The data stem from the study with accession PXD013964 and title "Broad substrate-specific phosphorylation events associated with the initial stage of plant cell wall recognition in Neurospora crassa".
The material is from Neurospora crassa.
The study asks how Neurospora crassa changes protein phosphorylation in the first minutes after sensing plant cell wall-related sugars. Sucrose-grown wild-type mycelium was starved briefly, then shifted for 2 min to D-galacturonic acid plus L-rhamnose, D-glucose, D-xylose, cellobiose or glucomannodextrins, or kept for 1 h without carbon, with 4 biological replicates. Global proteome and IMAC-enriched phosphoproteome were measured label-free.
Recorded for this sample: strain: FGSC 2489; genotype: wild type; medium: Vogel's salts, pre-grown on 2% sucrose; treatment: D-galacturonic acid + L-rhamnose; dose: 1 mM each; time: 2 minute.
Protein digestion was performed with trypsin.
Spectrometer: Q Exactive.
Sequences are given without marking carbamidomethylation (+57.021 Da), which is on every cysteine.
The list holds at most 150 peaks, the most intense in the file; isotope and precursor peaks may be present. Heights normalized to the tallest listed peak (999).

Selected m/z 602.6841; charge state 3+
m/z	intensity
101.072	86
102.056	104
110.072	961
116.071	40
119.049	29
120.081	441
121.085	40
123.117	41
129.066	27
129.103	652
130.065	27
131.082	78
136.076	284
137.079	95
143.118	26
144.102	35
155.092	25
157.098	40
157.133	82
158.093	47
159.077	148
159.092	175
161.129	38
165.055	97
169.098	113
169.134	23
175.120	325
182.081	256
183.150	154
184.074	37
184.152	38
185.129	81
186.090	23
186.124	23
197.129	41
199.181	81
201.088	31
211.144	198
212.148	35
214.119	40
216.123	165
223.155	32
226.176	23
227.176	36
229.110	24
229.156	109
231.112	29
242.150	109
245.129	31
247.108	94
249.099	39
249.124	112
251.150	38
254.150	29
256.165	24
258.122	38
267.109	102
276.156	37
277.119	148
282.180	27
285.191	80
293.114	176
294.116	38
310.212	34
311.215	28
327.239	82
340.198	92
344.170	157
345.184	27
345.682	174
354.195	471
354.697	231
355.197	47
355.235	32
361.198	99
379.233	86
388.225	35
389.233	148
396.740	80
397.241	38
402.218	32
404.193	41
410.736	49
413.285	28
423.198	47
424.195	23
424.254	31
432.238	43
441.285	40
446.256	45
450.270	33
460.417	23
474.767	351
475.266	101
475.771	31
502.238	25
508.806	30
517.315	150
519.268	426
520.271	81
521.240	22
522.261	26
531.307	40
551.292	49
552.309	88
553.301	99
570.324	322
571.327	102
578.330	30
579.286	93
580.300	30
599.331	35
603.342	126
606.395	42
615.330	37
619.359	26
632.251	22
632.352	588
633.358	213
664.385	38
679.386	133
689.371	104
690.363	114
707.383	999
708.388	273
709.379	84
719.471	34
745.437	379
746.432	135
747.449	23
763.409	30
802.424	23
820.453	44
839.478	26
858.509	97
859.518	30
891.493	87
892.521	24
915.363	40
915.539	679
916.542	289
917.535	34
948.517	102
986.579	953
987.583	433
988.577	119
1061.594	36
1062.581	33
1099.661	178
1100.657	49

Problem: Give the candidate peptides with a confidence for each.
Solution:
* KGVGVEHIAGLILSAWR (high, 99%)

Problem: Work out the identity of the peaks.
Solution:
- int. AG-CO, 101.07
- imm. E, 102.06
- imm. H, 110.07
- int. AG, 129.07
- int. GV-CO, 129.10
- int. SA-CO, 131.08
- int. GV, 157.10
- int. IA-CO, 157.13
- y1-NH3, 158.09
- int. SA, 159.08
- imm. W, 159.09
- b2-NH3, 169.10
- y1, 175.12
- int. IA, 185.13
- b2, 186.12
- int. LI-CO, 199.18
- int. GVG, 214.12
- int. HI-CO, 223.16
- int. LI, 227.18
- int. IAG, 242.15
- int. EH-H2O, 249.10
- int. HI, 251.15
- int. VGV, 256.17
- int. AW, 258.12
- int. EH, 267.11
- b3, 285.19
- y2-NH3, 344.17
- b7-H2O^2+, 345.18
- b7-NH3^2+, 345.68
- b7^2+, 354.20
- b7^2+ 13C, 354.70
- b7^2+ 13C2, 355.20
- int. IAGL, 355.24
- y2, 361.20
- b8-NH3^2+, 402.22
- b8^2+, 410.74
- a5, 413.29
- int. GVEH, 423.20
- b5-NH3, 424.25
- y3, 432.24
- b5, 441.29
- b9^2+, 446.26
- b10^2+, 474.77
- b10^2+ 13C, 475.27
- b10^2+ 13C2, 475.77
- y4-NH3, 502.24
- y4, 519.27
- y4 13C, 520.27
- b11^2+, 531.31
- b6-H2O, 552.31
- b6-NH3, 553.30
- b6, 570.32
- b6 13C, 571.33
- y5-NH3, 615.33
- y5, 632.35
- y5 13C, 633.36
- b14-NH3^2+, 679.39
- b7-H2O, 689.37
- b7-NH3, 690.36
- b7, 707.38
- b7 13C, 708.39
- y6, 745.44
- y16^2+, 839.48
- y7, 858.51
- y7 13C, 859.52
- b9, 891.49
- y8, 915.54
- y8 13C, 916.54
- b10, 948.52
- y9, 986.58
- y9 13C, 987.58
- b11, 1061.59
- y10, 1099.66
- y10 13C, 1100.66

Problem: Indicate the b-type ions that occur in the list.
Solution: b2, b3, b5, b6, b7, b8, b9, b10 and b11.